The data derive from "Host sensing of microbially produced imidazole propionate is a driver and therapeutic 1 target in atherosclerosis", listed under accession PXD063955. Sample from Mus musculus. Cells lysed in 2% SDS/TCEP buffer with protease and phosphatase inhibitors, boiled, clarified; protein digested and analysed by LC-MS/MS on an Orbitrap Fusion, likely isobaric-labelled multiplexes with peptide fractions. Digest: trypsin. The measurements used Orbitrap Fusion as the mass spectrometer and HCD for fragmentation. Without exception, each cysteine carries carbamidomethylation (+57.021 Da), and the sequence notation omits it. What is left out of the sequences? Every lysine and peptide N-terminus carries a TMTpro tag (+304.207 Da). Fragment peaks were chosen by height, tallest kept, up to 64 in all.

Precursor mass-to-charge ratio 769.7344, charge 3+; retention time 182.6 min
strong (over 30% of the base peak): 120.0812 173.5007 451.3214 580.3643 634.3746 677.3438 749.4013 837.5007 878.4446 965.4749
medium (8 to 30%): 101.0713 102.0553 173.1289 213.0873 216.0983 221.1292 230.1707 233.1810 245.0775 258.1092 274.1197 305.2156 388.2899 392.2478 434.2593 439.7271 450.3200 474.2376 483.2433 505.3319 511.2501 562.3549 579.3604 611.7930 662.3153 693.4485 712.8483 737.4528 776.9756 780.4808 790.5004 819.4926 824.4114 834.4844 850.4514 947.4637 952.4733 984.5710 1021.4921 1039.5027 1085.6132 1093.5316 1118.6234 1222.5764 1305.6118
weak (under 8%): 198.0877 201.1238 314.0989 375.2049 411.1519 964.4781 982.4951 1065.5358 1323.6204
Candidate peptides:
1. SLEDESQETFGSLEK 99%
Modifications: only the fixed ones
Elemental formula: C87[13C]14H161N19[15N]4O37
Calculated mass: 2306.1775 Da
Share of listed intensity explained: 69%
Bonds covered: 14 of 14
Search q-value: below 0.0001
From protein: Nestin (Nes, Q6P5H2)
Precursor neutral mass: 2306.181 Da
Annotation: Q immonium = 101.0713; E immonium = 102.0553; F immonium = 120.0812; internal-SL-28 = 173.1289; internal-SQ-18 = 198.0877; internal-SL = 201.1238; internal-SQ = 216.0983; internal-ED = 245.0775; internal-QE = 258.1092; cleaved tag = 305.2156; b1 = 392.2478; y1 = 451.3214; b2 = 505.3319; y2-18 = 562.3549; y2 = 580.3643; b3 = 634.3746; y3 = 693.4485; b4 = 749.4013; y4 = 780.4808; y5-18 = 819.4926; y5 = 837.5007; a5 = 850.4514; b5 = 878.4446; b6-18 = 947.4637; b6 = 965.4749; y6 = 984.5710; a7 = 1065.5358; y7 = 1085.6132; b7 = 1093.5316; b8 = 1222.5764; b9-18 = 1305.6118; b9 = 1323.6204